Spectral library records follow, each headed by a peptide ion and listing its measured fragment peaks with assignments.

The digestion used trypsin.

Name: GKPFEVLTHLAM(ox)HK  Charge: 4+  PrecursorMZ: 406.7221
> 129.1023[100] = y1-H2O
> 136.0757[83]
> 648.3818[53]
> 110.0715[49] = immonium H
> 120.0810[49] = immonium F
> 478.2770[48]
> 217.1337[47]
> 374.1708[43] = int. PFE
> 483.7631[42] = y8^2+
> 376.6967[41] = y6^2+
> 379.2086[38]
> 615.3275[35] = y5
> 245.1282[33]
> 427.2199[28] = y7^2+
> 185.1651[28]
> 221.0919[26]
> 186.1237[25] = b2
> 147.1127[25] = y1
> 239.1138[24]
> 502.2418[21] = y4
> 102.0554[21] = immonium E
> 591.3610[21]
> 551.3289[20] = y5-CH4SO
> 559.2863[19] = b5
> 201.6285[19]
> 344.6976[17] = y6-CH4SO^2+
> 352.1974[17] = int. LTH
> 284.1714[17] = y2
> 175.1189[16]
> 533.2948[15] = y9^2+
> 199.1806[15]
> 350.6534[15]
> 413.2192[14] = b4-NH3
> 115.0869[14]
> 193.0974[14]
> 271.1437[14] = b5-H2O^2+
> 130.0864[13] = y1-NH3
> 277.1183[13]
> 395.2218[13] = y7-CH4SO^2+
> 251.1504[12]
> 430.2450[12] = b4
> 451.7646[12] = y8-CH4SO^2+
> 213.1597[12]
> 288.1709[12]
> 542.2631[12] = b5-NH3
> 438.2448[11] = y4-CH4SO
> 752.3850[11] = y6
> 474.7570[11] = y8-H2O^2+
> 853.4341[11] = y7
> 585.3024[10]
> 501.2996[10] = y9-CH4SO^2+
> 418.2158[10] = y7-H2O^2+
> 401.2184[9]
> 335.6928[9]
> 183.1129[9]
> 228.1343[9]
> 563.2433[9]
> 195.0880[9]
> 249.1238[9]
> 789.4341[8] = y7-CH4SO
> 266.1489[8] = b3-NH3
> 589.3156[8]
> 524.2928[8] = y9-H2O^2+
> 530.2604[8]
Confidence: secure

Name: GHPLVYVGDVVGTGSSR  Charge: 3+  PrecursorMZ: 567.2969
> 564.2733[100] = y6
> 794.3639[59]
> 693.3171[42]
> 663.3401[40] = y7
> 622.2795[35]
> 938.4719[32] = b9
> 136.0757[27] = immonium Y
> 667.3579[24] = b6
> 504.2917[21] = b5
> 175.1188[20] = y1
> 1037.5381[20] = b10
> 195.0876[18] = b2
> 406.2035[16] = y4
> 303.3254[16]
> 422.2025[16]
> 169.0607[14]
> 120.0809[13]
> 339.1659[12]
> 440.2137[12]
> 546.2637[11] = y6-H2O
> 311.1730[10]
> 507.2505[10] = y5
> 129.1025[7] = int. VG-CO
> 706.8798[7]
> 187.1440[7]
> 226.0819[7]
> 744.3918[7] = y8-H2O
> 934.4577[6] = y10
> 645.3328[6] = y7-H2O
> 110.0715[5] = immonium H
> 750.4247[5]
> 766.4221[5] = b7
> 508.2359[5]
> 256.1280[5]
> 631.3680[5]
> 173.0916[5]
> 183.1496[5] = int. PL-CO
> 157.0972[5] = int. VG
> 130.0862[5]
> 1027.6283[5]
> 437.2001[4]
> 272.1233[4] = int. VGD
> 493.2389[4]
> 777.3339[4]
> 249.1236[4]
> 197.1290[4]
> 215.1031[4] = int. DV
> 548.8030[4]
> 528.2081[4]
> 288.1360[4]
> 211.1443[4] = int. PL
> 143.1179[4]
> 226.1177[4]
> 185.0924[3]
> 173.1279[3]
> 138.0345[3]
> 201.0867[3]
Confidence: secure

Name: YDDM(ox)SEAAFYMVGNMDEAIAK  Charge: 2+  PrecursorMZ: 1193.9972
> 948.4447[100] = y9
> 394.1241[67] = b3
> 1178.5514[58] = y11
> 136.0756[54] = immonium Y
> 1341.6194[53] = y12
> 1047.5110[46] = y10
> 1488.6825[46] = y13
> 531.3134[32] = y5
> 147.1125[27] = y1
> 218.1498[27] = y2
> 201.1228[25] = y2-NH3
> 1005.4855[25]
> 129.1023[25] = y1-H2O
> 120.0808[24] = immonium F
> 1559.7150[20] = y14
> 402.2707[18] = y4
> 1646.7517[18]
> 1191.5400[18]
> 331.2329[17] = y3
> 1162.0872[17]
> 175.1188[17]
> 110.0714[17]
> 272.1710[16]
> 215.1385[16]
> 303.3510[16]
> 907.4147[16]
> 777.3776[16] = y7
> 646.3413[16] = y6
> 1040.5355[15]
> 173.1282[15]
> 217.0823[10] = int. SE
> 316.1140[9] = int. DEA
> 892.4250[9]
> 618.2153[8]
> 488.1422[8]
> 226.1180[8]
> 449.1639[8]
> 130.0862[8] = y1-NH3
> 219.0793[8]
> 592.1880[7]
> 1028.3645[7] = b9-H2O
> 472.2786[7]
> 910.4415[7]
> 909.4353[7]
> 279.0970[7] = b2
> 891.4177[7] = y8
> 357.1395[7]
> 104.0531[7] = immonium M
> 334.1057[7]
> 1176.5564[6]
> 235.1068[6]
> 1408.7025[6]
> 525.1646[6]
> 587.2065[6]
> 463.1456[6]
> 627.3551[6]
> 884.4150[6]
> 1277.6105[6]
> 1054.4785[6]
> 227.1021[6]
> 848.3271[6]
> 1024.4646[6]
> 254.1486[6]
> 362.1009[6]
Confidence: secure

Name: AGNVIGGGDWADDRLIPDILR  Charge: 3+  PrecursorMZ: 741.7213
> 884.9502[100] = y16^2+
> 941.4924[69] = y17^2+
> 243.1083[40] = b3
> 314.1830[27] = a4
> 342.1766[22] = b4
> 401.2862[22] = y3
> 555.8339[22] = y9^2+
> 136.0755[15]
> 175.1187[14] = y1
> 856.4386[14] = y15^2+
> 120.0808[13]
> 498.3206[12] = y8^2+
> 410.2387[10]
> 297.1549[10]
> 613.3647[9] = y5
> 186.1234[8] = int. NV-CO
> 169.1332[8]
> 215.1023[7]
> 586.3004[7]
> 197.1281[6]
> 991.0278[6] = y18^2+
> 817.4127[6]
> 1368.6116[6]
> 283.1434[6]
> 930.4146[6]
> 129.0655[5] = b2
> 1481.7040[5]
> 1171.5974[5]
> 365.2173[5]
> 187.1074[4]
> 147.1124[4]
> 1437.6984[4]
> 845.4402[4]
> 129.1021[4]
> 828.4359[4] = y14^2+ iso1
> 214.1183[4] = int. NV
> 906.4802[4]
> 311.1711[4]
> 171.1126[4] = int. IG
> 271.1384[4] = int. GNV
> 1074.5471[3]
> 226.1180[3]
> 827.9282[3] = y14^2+
> 438.2332[3] = b5-NH3
> 199.1066[3]
> 378.1642[3]
> 1251.5983[3]
> 263.1376[3]
> 169.0962[3]
> 455.2600[3] = b5
> 1011.5007[3]
> 110.0708[3]
> 456.2553[3]
> 449.2380[3]
> 143.1171[3] = int. IG-CO
> 249.1587[3]
> 159.1118[3]
> 1156.5405[3]
> 631.2643[3]
> 973.4882[3]
> 744.3480[3]
> 172.0705[2] = int. GN
> 339.2017[2]
> 235.1429[2]
Confidence: secure